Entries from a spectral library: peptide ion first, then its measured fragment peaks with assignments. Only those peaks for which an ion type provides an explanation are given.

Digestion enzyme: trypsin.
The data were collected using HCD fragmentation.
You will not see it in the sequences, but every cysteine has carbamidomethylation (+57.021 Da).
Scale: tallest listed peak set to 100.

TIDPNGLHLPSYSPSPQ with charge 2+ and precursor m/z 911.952
130.050 13 y(1)-17
136.076 6 Imm-Y
147.076 37 y(1)
157.097 6 internal PS-28
167.081 5 internal PS-18
183.149 3 internal LP-28
185.092 7 internal PS
187.144 22 a(2)
197.128 2 b(2)-18
211.144 2 internal LP
212.103 4 internal PN
213.087 2 internal DP
215.139 5 b(2)
223.155 3 internal LH-28
226.118 4 y(2)-18
227.103 10 y(2)-17
244.129 100 y(2)
251.150 7 internal LH
269.124 5 internal PNG
308.171 3 internal GLH
330.169 2 b(3)
331.162 5 y(3)
382.210 3 internal PNGL
384.152 2 internal DPNG
428.215 5 y(4)
435.189 2 internal PSYS
497.238 2 y(5)-18
519.269 10 internal PNGLH
580.273 1 b(6)-18
598.285 3 b(6)
632.351 8 internal PNGLHL
711.369 3 b(7)
747.385 3 y(14)(2+)
820.434 3 a(8)
830.421 3 b(8)-18
831.403 1 b(8)-17
848.430 9 b(8)
961.512 5 b(9)
Posterior probability: 0.99

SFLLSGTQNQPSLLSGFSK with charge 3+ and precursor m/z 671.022
141.065 6 internal GT-18
147.112 15 y(1)
157.096 4 internal PS-28
159.076 6 internal GT
167.081 7 internal PS-18
173.128 14 internal LS-28
183.113 5 internal LS-18
185.092 8 internal PS
199.180 12 internal LL-28
201.123 14 internal LS
207.112 94 a(2)
211.106 6 y(4)-17(2+)
216.134 6 y(2)-18
227.175 7 internal LL
233.164 7 internal FL-28
234.145 15 y(2)
235.106 100 b(2)
243.108 7 internal QN
261.159 5 internal FL
280.164 8 internal PSL-18
292.128 4 internal SGF
298.176 8 internal PSL
348.191 21 b(3)
381.212 7 y(3)
438.233 11 y(4)
525.265 19 y(5)
638.351 12 y(6)
751.435 6 y(7)
838.464 6 y(8)
935.517 23 y(9)
Posterior probability: 0.99

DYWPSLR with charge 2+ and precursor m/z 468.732
70.066 21 Imm-P
86.097 29 Imm-L/I
88.040 3 a(1)
112.087 3 Imm-R-17
136.076 23 Imm-Y
157.097 2 internal PS-28
157.109 1 y(1)-18
158.093 5 y(1)-17
159.092 100 Imm-W
167.082 3 internal PS-18
173.128 4 internal SL-28
175.119 21 y(1)
185.092 4 internal PS
201.123 2 internal SL
236.647 2 y(4)(2+)
251.102 35 a(2)
271.176 3 y(2)-17
279.097 1 b(2)
280.165 3 internal PSL-18
288.202 3 y(2)
298.177 2 internal PSL
321.175 1 y(5)-17(2+)
358.208 2 y(3)-17
375.235 4 y(3)
454.279 3 y(4)-18
455.260 6 y(4)-17
472.288 41 y(4)
641.339 1 y(5)-17
658.367 8 y(5)
Posterior probability: 0.98

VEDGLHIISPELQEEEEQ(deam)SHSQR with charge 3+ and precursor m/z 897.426
201.123 47 a(2)
229.119 17 b(2)
303.178 27 y(2)
308.171 30 internal GLH
314.135 40 internal SPE
340.188 16 internal PEL
364.234 20 internal LHI
373.186 19 y(3)-17
390.211 56 y(3)
423.199 40 internal DGLH
527.269 21 y(4)
597.279 19 y(5)-17
614.303 45 y(5)
623.317 45 a(6)
651.308 100 b(6)
736.397 20 a(7)
743.351 38 y(6)
764.397 49 b(7)
872.394 42 y(7)
877.481 32 b(8)
946.503 31 b(9)-18
1001.433 27 y(8)
1130.480 33 y(9)
1190.606 21 b(11)
1191.617 23 b(11) iso1
1259.513 48 y(10)
1387.590 20 y(11)
Posterior probability: 0.90